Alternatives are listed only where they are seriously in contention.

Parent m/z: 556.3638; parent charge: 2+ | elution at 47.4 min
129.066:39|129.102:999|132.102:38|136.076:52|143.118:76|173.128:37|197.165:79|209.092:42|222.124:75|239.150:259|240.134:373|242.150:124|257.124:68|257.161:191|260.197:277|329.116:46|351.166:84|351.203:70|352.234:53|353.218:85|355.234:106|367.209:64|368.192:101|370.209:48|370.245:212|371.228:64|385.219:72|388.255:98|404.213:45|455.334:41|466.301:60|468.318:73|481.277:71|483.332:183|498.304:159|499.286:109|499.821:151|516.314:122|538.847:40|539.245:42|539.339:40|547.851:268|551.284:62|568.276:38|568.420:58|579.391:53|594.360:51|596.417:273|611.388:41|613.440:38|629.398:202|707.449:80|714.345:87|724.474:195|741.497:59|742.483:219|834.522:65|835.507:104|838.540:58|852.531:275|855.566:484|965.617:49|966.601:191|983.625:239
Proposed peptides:
  KQLLIQQKL - 0.99
Theoretical neutral mass: 1110.7125 Da; Precursor error: +0.5 ppm; Matched intensity: 68%; Backbone bonds with an ion: 8 of 8; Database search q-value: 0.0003; Source protein: Early endosome antigen 1 (EEA1, Q15075); Protein positions: 1165-1173; Precursor neutral mass: 1110.713 Da; Residues the ladder does not order: none
Peak identities: y1 = 132.102, y2 = 260.197, y3 = 388.255, y4 = 516.314, y5 = 629.398, y6 = 742.483, y7 = 855.566, y8 = 983.625, b2 = 257.161, b3 = 370.245, b4 = 483.332, b5 = 596.417, b6 = 724.474, b7 = 852.531, y3-NH3 = 371.228, y4-H2O = 498.304, y4-NH3 = 499.286, y7-NH3 = 838.540, y8-NH3 = 966.601, b2-H2O = 239.150, b2-NH3 = 240.134, b3-H2O = 352.234, b3-NH3 = 353.218, b4-NH3 = 466.301, b5-NH3 = 579.391, b6-NH3 = 707.449, b7-H2O = 834.522, b7-NH3 = 835.507, a4 = 455.334, a5 = 568.420, prec-NH3++ = 547.851, internal QL = 242.150, internal QQ = 257.124, internal QLL = 355.234, internal IQQ = 370.209, internal QQK = 385.219, internal QLLI = 468.318

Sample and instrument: The sample comes from Homo sapiens. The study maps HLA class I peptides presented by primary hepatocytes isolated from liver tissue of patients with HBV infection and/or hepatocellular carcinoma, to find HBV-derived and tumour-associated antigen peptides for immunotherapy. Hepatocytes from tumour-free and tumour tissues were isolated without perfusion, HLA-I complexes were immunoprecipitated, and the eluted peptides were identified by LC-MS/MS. Take into account that no protease digestion was applied to these peptides. Spectra were recorded on Orbitrap Fusion Lumos using HCD fragmentation.